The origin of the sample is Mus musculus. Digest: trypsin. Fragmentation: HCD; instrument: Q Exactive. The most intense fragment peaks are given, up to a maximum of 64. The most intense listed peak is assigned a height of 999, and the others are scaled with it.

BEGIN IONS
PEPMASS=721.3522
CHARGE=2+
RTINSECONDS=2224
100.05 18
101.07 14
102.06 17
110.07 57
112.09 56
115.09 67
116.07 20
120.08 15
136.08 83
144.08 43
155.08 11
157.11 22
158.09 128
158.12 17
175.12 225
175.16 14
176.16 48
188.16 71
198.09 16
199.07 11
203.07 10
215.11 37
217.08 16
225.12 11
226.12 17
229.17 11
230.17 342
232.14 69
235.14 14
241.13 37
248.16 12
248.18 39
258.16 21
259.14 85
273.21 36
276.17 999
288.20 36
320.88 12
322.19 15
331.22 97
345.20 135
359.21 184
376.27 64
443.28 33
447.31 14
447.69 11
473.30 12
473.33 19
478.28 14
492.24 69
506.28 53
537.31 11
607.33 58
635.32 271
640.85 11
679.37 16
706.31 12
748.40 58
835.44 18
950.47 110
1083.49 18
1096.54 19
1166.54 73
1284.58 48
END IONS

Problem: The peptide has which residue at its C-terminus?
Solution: R (arginine).

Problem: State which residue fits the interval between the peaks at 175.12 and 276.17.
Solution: For a gap of 101.05, the match is threonine (T), with residue mass 101.05.

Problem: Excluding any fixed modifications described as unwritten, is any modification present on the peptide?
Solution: Yes, a TMT 6/10/11-plex tag on the N-terminus.

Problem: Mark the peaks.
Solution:
175.12,y1 +R
276.17,y2 +T
492.24,y4 +TD
1083.49,y9
359.21,b1 +[+229.1629]-E
506.28,b2 +F
635.32,b3 +E
748.40,b4 +I
835.44,b5 +S
950.47,b6 +D
1166.54,b8 +TD
157.11,y1-H2O
158.09,y1-NH3
258.16,y2-H2O
259.14,y2-NH3
331.22,a1
478.28,a2
607.33,a3
199.07,int. DT-H2O
203.07,int. SD
217.08,int. DT
102.06,imm E
112.09,imm R-NH3
120.08,imm F
230.17,whole tag

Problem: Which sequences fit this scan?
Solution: [+229.1629]-EFEISDTDTR (confidence 99%)

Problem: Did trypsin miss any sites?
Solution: No missed sites.

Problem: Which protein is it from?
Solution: Vitrin (Vit, Q8VHI5), residues 496 to 505.

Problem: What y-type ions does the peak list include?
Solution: y1, y2, y4 and y9.

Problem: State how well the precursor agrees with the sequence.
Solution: Theoretical m/z = 721.3540, thus error = -2.6 ppm.